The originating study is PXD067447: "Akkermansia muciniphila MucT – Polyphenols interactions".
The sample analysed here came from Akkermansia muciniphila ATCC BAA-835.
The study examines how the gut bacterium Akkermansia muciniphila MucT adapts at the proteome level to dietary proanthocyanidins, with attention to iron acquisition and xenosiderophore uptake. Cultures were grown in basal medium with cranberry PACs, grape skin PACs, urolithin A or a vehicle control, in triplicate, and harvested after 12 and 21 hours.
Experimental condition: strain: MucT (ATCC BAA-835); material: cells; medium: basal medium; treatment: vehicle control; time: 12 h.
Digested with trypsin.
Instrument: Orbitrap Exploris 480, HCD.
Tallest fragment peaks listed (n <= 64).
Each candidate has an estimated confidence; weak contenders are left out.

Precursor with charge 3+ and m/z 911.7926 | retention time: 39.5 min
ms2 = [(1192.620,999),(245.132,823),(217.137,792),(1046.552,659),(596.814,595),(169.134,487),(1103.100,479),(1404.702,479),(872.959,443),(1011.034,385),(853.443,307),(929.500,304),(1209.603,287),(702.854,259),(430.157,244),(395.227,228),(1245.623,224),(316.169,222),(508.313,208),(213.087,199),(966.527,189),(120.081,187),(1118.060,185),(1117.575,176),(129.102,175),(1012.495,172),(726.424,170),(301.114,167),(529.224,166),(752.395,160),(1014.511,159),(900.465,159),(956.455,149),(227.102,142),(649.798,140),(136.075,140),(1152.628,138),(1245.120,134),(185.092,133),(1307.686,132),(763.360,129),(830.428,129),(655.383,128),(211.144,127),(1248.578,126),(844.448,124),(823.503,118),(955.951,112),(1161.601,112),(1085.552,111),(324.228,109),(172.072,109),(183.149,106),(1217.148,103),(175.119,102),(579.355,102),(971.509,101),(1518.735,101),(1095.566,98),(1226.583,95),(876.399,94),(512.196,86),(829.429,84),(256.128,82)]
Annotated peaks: [(752.40, "y6"), (853.44, "y7 +T"), (966.53, "y8 +I"), (1095.57, "y9 +E"), (1192.62, "y10 +P"), (596.81, "y10++"), (1404.70, "y12 +PD"), (702.85, "y12++"), (1518.74, "y13 +N"), (955.95, "y17++"), (1012.50, "y18++ +I"), (1209.60, "y22++"), (1245.12, "y23++ +A"), (245.13, "b2 +LM"), (316.17, "b3 +A"), (129.10, "y1-H2O"), (217.14, "a2"), (183.15, "internal PI-CO"), (185.09, "internal PS"), (211.14, "internal PI"), (213.09, "internal PD"), (227.10, "internal PE"), (256.13, "internal APS"), (324.23, "internal PII"), (395.23, "internal PSPI"), (508.31, "internal PSPII"), (655.38, "internal PSPIIF"), (120.08, "F immonium"), (136.08, "Y immonium"), (956.46, "y17++ isotope"), (1245.62, "y23++ isotope")]
Candidate: LMAPSPIIFACANPDPEITYQDAKK
How sure: 0.99
Modifications: none
Molecular formula: C123H193N29O37S2
Monoisotopic mass: 2732.3554 Da
Mass error: +0.2 ppm
Backbone bonds with an ion: 11 of 24
Organism: Akkermansia muciniphila
Observed mass: 2732.356 Da
Order taken from the database: L1-M2, P4-I7, F9-A12, P14-D15, Y20-K25